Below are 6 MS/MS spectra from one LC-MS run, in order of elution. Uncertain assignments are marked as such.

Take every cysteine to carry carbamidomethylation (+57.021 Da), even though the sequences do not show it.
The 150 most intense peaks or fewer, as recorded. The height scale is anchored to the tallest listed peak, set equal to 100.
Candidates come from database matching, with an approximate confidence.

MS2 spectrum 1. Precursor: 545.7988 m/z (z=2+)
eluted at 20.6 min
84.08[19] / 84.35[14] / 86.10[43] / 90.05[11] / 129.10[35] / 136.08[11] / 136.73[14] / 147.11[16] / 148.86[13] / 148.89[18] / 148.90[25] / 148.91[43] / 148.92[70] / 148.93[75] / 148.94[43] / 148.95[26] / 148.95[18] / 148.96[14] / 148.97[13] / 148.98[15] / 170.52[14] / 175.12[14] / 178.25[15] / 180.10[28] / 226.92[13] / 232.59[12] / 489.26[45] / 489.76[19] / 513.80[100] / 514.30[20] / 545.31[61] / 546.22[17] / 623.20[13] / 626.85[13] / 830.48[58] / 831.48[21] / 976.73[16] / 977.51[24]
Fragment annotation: no assignments
Candidate: no confident match

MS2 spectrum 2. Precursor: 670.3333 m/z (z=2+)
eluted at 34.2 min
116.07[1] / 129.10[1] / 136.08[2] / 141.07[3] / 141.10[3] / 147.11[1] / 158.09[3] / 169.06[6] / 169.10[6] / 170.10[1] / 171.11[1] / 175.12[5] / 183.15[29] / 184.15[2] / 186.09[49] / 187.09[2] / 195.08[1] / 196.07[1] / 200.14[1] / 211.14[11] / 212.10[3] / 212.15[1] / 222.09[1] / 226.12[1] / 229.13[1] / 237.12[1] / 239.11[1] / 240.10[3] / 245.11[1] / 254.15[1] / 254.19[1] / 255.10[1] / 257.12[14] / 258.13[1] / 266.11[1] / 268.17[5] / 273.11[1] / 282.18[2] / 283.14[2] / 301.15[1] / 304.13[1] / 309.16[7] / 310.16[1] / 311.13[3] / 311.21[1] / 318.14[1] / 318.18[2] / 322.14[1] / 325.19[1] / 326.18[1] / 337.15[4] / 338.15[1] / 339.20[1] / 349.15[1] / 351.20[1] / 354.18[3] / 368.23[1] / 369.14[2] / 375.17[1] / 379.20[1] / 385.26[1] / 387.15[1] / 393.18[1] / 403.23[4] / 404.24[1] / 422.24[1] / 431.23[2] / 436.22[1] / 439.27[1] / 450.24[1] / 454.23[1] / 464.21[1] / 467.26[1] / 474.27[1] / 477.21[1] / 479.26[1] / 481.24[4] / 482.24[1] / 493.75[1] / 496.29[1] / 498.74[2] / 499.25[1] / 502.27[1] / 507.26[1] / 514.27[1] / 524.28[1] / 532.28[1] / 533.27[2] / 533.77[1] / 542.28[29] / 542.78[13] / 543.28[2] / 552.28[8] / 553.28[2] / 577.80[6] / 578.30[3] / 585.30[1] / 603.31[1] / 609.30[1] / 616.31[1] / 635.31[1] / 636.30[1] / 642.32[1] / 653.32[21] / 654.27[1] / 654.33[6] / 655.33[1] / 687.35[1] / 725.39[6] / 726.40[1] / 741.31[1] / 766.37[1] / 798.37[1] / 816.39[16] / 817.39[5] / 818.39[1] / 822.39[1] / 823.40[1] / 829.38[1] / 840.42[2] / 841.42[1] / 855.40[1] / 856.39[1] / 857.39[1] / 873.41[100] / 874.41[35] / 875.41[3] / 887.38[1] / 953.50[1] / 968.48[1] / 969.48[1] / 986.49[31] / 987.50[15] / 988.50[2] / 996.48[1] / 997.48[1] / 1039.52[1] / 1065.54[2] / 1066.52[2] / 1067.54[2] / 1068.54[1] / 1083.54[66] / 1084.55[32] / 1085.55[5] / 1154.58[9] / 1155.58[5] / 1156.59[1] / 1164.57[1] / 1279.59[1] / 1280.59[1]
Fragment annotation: no assignments
Candidate: no confident match

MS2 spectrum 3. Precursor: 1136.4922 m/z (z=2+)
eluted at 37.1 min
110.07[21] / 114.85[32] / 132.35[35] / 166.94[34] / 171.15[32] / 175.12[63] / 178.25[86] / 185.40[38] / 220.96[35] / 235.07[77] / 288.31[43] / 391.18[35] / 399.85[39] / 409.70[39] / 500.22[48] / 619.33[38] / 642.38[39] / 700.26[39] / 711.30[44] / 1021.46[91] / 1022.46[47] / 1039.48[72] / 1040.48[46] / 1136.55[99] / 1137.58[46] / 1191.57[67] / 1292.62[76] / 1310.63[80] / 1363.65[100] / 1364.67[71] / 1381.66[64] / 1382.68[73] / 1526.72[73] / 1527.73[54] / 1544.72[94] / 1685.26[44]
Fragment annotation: no assignments
Candidate: no reliable match

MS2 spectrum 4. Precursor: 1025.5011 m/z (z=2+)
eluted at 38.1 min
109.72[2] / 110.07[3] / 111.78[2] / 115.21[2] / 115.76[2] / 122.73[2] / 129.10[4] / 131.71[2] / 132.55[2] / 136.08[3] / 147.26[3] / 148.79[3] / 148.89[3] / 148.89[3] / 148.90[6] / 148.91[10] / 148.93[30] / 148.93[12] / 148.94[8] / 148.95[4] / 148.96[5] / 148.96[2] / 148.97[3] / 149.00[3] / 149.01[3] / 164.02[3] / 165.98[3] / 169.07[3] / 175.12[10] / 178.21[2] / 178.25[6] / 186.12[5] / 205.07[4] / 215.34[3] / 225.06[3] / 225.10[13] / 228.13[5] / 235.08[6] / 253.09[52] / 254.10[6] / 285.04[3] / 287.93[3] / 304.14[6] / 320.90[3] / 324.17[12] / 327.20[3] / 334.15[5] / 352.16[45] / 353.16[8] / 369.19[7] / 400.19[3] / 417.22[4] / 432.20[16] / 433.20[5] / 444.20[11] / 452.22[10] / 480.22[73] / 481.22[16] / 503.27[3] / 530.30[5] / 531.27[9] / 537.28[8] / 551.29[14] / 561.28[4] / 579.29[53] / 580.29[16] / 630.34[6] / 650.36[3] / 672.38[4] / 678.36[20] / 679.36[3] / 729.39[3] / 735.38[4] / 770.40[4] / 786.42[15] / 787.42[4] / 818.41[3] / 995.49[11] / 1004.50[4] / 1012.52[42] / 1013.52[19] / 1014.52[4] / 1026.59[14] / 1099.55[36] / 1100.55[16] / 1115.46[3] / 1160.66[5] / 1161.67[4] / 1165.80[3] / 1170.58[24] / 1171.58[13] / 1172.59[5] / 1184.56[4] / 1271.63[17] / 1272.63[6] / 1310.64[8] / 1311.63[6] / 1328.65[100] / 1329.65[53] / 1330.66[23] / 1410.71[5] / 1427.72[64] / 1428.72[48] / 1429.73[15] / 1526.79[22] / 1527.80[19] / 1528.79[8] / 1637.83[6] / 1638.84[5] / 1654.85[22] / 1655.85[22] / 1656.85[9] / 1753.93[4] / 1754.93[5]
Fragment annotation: no assignments
Candidate: no peptide assigned

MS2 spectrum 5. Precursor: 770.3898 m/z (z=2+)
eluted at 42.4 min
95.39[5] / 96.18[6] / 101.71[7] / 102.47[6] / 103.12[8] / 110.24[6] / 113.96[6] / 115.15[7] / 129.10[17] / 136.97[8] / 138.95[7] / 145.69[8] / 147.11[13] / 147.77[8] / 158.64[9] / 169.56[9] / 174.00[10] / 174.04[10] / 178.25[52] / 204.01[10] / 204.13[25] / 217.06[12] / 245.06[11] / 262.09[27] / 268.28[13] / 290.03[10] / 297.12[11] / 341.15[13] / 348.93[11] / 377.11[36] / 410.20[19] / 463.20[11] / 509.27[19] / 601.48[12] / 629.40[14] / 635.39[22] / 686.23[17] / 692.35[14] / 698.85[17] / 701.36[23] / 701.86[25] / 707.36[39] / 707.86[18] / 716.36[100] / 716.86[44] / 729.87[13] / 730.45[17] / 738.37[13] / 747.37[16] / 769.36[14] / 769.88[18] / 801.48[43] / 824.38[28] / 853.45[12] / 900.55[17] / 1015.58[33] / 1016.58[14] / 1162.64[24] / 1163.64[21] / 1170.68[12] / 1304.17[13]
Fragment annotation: no assignments
Candidate: no reliable match

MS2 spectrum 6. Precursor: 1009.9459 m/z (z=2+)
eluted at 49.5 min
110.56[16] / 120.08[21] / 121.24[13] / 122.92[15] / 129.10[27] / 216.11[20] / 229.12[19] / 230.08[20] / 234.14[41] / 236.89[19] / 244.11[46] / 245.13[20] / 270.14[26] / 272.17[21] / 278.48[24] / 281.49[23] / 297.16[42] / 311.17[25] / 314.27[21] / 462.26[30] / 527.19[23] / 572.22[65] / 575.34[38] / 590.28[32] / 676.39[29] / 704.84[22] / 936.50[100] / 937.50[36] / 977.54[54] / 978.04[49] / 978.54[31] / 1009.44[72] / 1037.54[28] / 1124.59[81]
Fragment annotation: no assignments
Candidate: not identified

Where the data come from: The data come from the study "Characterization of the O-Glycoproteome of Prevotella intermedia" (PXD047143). Origin (species): Prevotella intermedia ATCC 25611 = DSM 20706. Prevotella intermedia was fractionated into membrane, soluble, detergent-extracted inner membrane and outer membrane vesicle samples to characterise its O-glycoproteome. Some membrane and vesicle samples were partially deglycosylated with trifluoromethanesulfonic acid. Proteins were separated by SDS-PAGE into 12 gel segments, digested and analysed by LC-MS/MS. Experimental condition: strain: ATCC 25611. The protease used was trypsin. The measurements were made on Orbitrap Fusion Lumos.